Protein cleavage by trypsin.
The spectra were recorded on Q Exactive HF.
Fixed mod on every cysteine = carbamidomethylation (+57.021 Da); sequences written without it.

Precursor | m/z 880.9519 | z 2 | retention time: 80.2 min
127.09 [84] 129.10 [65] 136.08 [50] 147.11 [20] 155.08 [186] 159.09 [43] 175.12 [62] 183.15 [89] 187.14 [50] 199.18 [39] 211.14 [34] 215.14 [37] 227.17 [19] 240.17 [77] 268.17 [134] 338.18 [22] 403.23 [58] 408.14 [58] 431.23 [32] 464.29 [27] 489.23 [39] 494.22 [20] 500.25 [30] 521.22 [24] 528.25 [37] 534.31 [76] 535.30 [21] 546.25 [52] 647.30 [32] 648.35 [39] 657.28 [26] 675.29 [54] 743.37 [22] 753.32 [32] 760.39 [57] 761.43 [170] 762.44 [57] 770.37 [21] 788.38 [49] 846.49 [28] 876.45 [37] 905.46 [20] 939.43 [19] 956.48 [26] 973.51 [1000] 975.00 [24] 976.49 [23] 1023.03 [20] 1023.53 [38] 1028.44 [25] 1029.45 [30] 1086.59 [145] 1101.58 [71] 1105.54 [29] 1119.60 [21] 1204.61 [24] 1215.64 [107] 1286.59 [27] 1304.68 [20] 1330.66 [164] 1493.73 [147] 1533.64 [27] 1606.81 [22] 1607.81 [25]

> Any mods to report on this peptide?
None.

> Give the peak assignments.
[(175.12, "y1"), (338.18, "y2"), (534.31, "y4"), (648.35, "y5"), (761.43, "y6"), (876.45, "y7"), (973.51, "y8"), (1086.59, "y9"), (1215.64, "y10"), (1330.66, "y11"), (1493.73, "y12"), (1606.81, "y13"), (155.08, "b2"), (268.17, "b3"), (431.23, "b4"), (546.25, "b5"), (675.29, "b6"), (788.38, "b7"), (956.48, "y8-NH3"), (528.25, "b5-H2O"), (657.28, "b6-H2O"), (770.37, "b7-H2O"), (127.09, "a2"), (240.17, "a3"), (403.23, "a4"), (647.30, "a6"), (760.39, "a7"), (183.15, "internal-PI-CO"), (211.14, "internal-PI"), (408.14, "internal-YDE"), (489.23, "internal-PIYD"), (521.22, "internal-IYDE"), (136.08, "immonium Y"), (1607.81, "y13 M+1")]

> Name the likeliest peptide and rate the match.
GPIYDEIPDLNPVYR (90%)